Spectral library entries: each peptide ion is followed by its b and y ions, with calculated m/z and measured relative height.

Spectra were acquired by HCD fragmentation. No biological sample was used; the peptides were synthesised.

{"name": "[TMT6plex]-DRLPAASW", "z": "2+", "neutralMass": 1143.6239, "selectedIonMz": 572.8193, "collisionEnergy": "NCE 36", "mz_array": [205.10, 292.13, 345.20, 356.22, 391.74, 427.26, 470.77, 501.30, 531.26, 614.38, 644.34, 782.47, 800.44, 853.51, 940.54], "intensity_array": [999, 737, 311, 131, 279, 360, 475, 410, 229, 197, 49, 295, 393, 311, 164], "assignment": ["y1", "y2", "b1", "b4 2+", "b5 2+", "b6 2+", "b7 2+", "b2", "y5", "b3", "y6", "b5", "y7", "b6", "b7"]}

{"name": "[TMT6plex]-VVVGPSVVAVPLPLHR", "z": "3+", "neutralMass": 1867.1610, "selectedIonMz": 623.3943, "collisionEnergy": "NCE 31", "mz_array": [175.12, 261.66, 329.24, 366.73, 416.26, 428.31, 522.31, 527.38, 584.40, 635.40, 732.45, 768.48, 831.52, 867.55, 902.56, 966.62, 1001.63, 1037.66, 1136.72], "intensity_array": [80, 30, 10, 120, 30, 30, 190, 60, 70, 40, 999, 120, 100, 230, 120, 30, 40, 90, 40], "assignment": ["y1", "y4 2+", "b1", "y6 2+", "y7 2+", "b2", "y4", "b3", "b4", "y5", "y6", "b6", "y7", "b7", "y8", "b8", "y9", "b9", "b10"]}

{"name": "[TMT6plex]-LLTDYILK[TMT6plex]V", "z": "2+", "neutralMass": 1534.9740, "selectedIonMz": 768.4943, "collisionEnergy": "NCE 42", "mz_array": [343.25, 456.34, 475.34, 557.39, 588.43, 672.41, 701.51, 709.95, 835.48, 864.58, 948.56, 1061.64, 1193.73], "intensity_array": [719, 340, 250, 140, 290, 999, 110, 160, 430, 140, 230, 120, 130], "assignment": ["b1", "b2", "y2", "b3", "y3", "b4", "y4", "b8 2+", "b5", "y5", "b6", "b7", "y8"]}

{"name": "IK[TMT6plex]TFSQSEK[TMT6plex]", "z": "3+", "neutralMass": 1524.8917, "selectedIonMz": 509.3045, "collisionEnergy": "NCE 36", "mz_array": [236.18, 286.70, 376.28, 403.75, 471.35, 505.32, 572.40, 592.35, 706.91, 719.47, 720.41, 806.50, 807.44, 934.56, 954.51], "intensity_array": [10, 40, 719, 20, 480, 410, 490, 999, 40, 140, 220, 80, 480, 10, 20], "assignment": ["b2 2+", "b3 2+", "y1", "b5 2+", "b2", "y2", "b3", "y3", "y8 2+", "b4", "y4", "b5", "y5", "b6", "y6"]}

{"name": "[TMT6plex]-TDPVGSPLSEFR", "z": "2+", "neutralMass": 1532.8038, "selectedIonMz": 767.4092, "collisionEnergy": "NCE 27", "mz_array": [175.12, 322.19, 331.22, 446.24, 538.26, 642.37, 699.39, 748.40, 786.42, 835.43, 892.45, 991.52, 996.56, 1083.59, 1088.57, 1203.60, 1212.63, 1359.70], "intensity_array": [70, 210, 80, 999, 10, 50, 30, 40, 80, 20, 40, 10, 20, 20, 579, 30, 80, 20], "assignment": ["y1", "y2", "b1", "b2", "y4", "b4", "b5", "y6", "b6", "y7", "y8", "y9", "b8", "b9", "y10", "y11", "b10", "b11"]}

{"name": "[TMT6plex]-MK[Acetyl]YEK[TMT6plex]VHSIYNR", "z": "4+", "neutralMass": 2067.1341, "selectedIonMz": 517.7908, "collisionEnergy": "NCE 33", "mz_array": [175.12, 266.16, 289.16, 347.69, 361.21, 394.23, 395.20, 412.21, 415.91, 444.74, 452.23, 472.94, 501.95, 513.28, 531.32, 539.65, 565.31, 569.98, 590.84, 594.00, 623.37, 632.01, 640.38, 652.34, 687.89, 694.38, 708.91, 752.42, 769.42, 789.40, 823.42, 888.47], "intensity_array": [80, 30, 20, 10, 20, 30, 150, 10, 30, 20, 190, 210, 180, 999, 160, 30, 170, 10, 559, 20, 60, 60, 579, 549, 30, 60, 50, 10, 20, 150, 30, 20], "assignment": ["y1", "b2 2+", "y2", "b3 2+", "b1", "b5 3+", "y6 2+", "b4 2+", "y8 3+", "y7 2+", "y3", "b7 3+", "b8 3+", "y10 3+", "b2", "b9 3+", "y4", "y11 3+", "b5 2+", "b10 3+", "y8 2+", "b11 3+", "b6 2+", "y5", "y9 2+", "b3", "b7 2+", "b8 2+", "y10 2+", "y6", "b4", "y7"]}

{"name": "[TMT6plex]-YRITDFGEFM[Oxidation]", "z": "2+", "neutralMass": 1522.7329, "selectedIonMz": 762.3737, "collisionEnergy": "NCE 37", "mz_array": [166.05, 313.12, 393.23, 439.75, 513.28, 541.80, 549.33, 606.32, 679.85, 763.47, 878.49, 1025.56, 1082.58, 1211.63, 1358.69], "intensity_array": [360, 190, 40, 889, 60, 230, 70, 999, 280, 30, 430, 70, 180, 490, 30], "assignment": ["y1", "y2", "b1", "b5 2+", "b6 2+", "b7 2+", "b2", "b8 2+", "b9 2+", "b4", "b5", "b6", "b7", "b8", "b9"]}

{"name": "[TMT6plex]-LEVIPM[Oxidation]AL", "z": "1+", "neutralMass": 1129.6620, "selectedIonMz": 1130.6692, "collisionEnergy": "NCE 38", "mz_array": [343.25, 350.17, 447.23, 472.30, 571.37, 684.45, 781.50], "intensity_array": [140, 20, 50, 999, 809, 250, 10], "assignment": ["b1", "y3", "y4", "b2", "b3", "b4", "b5"]}

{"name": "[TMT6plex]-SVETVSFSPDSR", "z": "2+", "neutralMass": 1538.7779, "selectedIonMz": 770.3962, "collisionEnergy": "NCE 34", "mz_array": [175.12, 262.15, 317.20, 416.27, 474.23, 545.31, 561.26, 646.36, 745.43, 795.36, 832.46, 894.43, 979.53, 995.48, 1066.56, 1124.52, 1223.59, 1278.64], "intensity_array": [140, 999, 110, 80, 40, 150, 20, 140, 180, 60, 110, 50, 70, 90, 130, 70, 50, 230], "assignment": ["y1", "y2", "b1", "b2", "y4", "b3", "y5", "b4", "b5", "y7", "b6", "y8", "b7", "y9", "b8", "y10", "y11", "b10"]}

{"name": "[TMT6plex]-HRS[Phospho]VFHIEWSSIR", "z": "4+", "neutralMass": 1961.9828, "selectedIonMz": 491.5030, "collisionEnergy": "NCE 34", "mz_array": [175.12, 262.17, 288.20, 324.68, 358.51, 367.23, 375.24, 396.21, 439.22, 462.27, 468.74, 514.27, 537.27, 587.80, 593.81, 648.35, 658.33, 777.39, 890.47], "intensity_array": [150, 40, 50, 30, 140, 40, 170, 20, 220, 659, 160, 60, 999, 40, 100, 969, 140, 500, 30], "assignment": ["y1", "b2 2+", "y2", "y5 2+", "b6 3+", "b1", "y3", "b7 3+", "b8 3+", "y4", "b5 2+", "y8 2+", "b6 2+", "y9 2+", "b7 2+", "y5", "b8 2+", "y6", "y7"]}